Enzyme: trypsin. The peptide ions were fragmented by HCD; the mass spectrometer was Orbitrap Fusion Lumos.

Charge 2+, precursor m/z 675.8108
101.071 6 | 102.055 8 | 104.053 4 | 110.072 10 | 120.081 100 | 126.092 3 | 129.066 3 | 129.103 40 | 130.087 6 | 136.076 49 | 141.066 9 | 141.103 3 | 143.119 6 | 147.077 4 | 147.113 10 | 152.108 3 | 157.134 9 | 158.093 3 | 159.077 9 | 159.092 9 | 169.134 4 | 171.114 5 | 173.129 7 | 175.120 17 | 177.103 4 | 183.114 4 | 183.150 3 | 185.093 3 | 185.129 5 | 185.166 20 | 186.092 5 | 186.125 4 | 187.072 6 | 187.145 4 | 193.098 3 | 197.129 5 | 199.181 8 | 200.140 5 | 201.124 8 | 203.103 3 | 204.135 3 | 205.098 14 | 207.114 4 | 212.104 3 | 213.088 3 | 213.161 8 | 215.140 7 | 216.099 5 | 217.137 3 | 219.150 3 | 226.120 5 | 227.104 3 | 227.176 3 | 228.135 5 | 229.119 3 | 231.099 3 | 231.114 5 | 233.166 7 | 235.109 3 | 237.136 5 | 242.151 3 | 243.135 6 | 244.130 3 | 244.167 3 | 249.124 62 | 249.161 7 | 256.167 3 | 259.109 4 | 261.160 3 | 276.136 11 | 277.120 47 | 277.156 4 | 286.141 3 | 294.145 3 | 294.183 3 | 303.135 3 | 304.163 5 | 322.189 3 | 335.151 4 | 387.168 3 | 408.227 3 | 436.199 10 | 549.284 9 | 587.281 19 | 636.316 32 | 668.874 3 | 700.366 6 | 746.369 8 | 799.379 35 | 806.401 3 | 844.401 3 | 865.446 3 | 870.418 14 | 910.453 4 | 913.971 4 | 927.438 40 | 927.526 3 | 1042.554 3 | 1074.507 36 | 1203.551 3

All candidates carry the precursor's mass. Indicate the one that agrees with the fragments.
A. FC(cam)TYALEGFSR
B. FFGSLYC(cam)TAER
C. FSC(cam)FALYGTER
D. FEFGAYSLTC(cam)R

Answer D: FEFGAYSLTC(cam)R.

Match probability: 99%
Ion assignments:
175.120	y1+ +R
335.151	y2+ +C(cam)
436.199	y3+ +T
549.284	y4+ +L
636.316	y5+ +S
799.379	y6+ +Y
870.418	y7+ +A
927.438	y8+ +G
1074.507	y9+ +F
1203.551	y10+ +E
277.120	b2+ +FE
158.093	y1-NH3+
259.109	b2-H2O+
249.124	a2+
101.071	internal-GA-CO
129.066	internal-GA
173.129	internal-SL-CO
177.103	internal-FG-CO
183.114	internal-SL-H2O
187.145	internal-LT-CO
197.129	internal-LT-H2O
201.124	internal-SL
205.098	internal-FG
207.114	internal-AY-CO
215.140	internal-LT
235.109	internal-AY
276.136	internal-FGA
102.055	E immonium
120.081	F immonium
136.076	Y immonium